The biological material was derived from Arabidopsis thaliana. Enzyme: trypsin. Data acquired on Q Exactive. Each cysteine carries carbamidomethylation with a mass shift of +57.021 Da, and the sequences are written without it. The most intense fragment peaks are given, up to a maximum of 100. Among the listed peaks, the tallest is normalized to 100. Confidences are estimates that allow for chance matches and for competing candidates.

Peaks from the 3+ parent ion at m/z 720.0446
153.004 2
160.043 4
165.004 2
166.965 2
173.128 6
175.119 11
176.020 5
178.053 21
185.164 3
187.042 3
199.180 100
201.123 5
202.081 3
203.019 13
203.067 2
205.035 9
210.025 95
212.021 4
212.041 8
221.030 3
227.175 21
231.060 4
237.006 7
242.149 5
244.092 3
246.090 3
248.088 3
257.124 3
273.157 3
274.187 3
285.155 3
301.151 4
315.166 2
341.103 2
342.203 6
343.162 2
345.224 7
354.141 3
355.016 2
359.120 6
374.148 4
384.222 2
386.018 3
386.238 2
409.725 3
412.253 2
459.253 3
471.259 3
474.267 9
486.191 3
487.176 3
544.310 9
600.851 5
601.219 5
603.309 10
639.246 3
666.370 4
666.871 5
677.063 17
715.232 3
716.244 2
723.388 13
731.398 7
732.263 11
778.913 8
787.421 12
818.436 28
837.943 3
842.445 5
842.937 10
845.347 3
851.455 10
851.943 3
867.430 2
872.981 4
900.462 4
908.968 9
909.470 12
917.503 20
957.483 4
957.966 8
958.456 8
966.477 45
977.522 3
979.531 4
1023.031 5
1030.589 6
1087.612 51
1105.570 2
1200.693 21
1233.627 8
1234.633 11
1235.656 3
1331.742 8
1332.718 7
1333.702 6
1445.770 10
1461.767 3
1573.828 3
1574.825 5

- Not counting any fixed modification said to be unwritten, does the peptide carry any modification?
  No modifications to list.

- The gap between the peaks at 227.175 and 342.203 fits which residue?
  Peak-to-peak difference 115.028; matches aspartate (D), residue mass 115.027.

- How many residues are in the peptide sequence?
  A total of 19 residues.

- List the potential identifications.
  LIDDQQNMIGLVSKEEAVR [confident, 99%]

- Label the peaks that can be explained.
  175.12	y(1)
199.18	a(2)
203.07	internal DD-CO
227.18	b(2)
231.06	internal DD
244.09	internal DQ
246.09	internal NM
257.12	internal QQ
274.19	y(2)
342.20	b(3)
345.22	y(3)
359.12	internal DDQ
374.15	internal QNM
409.73	y(7)²⁺
459.25	y(8)²⁺
474.27	y(4)
486.19	internal DQQN
487.18	internal DDQQ
544.31	y(10)²⁺
600.85	y(11)²⁺
603.31	y(5)
666.37	y(12)²⁺
666.87	y(12)²⁺ M+1
723.39	y(13)²⁺
731.40	y(6)
778.91	y(14)-NH3²⁺
787.42	y(14)²⁺
818.44	y(7)
842.45	y(15)-H2O²⁺
842.94	b(15)²⁺
851.46	y(15)²⁺
908.97	y(16)²⁺
909.47	y(16)²⁺ M+1
917.50	y(8)
957.48	y(17)-H2O²⁺
957.97	y(17)-NH3²⁺
966.48	y(17)²⁺
1023.03	y(18)²⁺
1030.59	y(9)
1087.61	y(10)
1200.69	y(11)
1331.74	y(12)
1445.77	y(13)
1573.83	y(14)
1574.83	y(14) M+1

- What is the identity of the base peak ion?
  The signal at m/z 199.180 corresponds to a(2), namely the first 2 residues (LI), charge 1+, minus CO.

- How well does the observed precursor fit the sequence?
  Calc. m/z 720.0439, error +0.9 ppm.

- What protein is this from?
  Translation initiation factor IF3-4, chloroplastic (IF3-4, Q94B52), residues 98 to 116 (other genes whose proteins hold it: 2).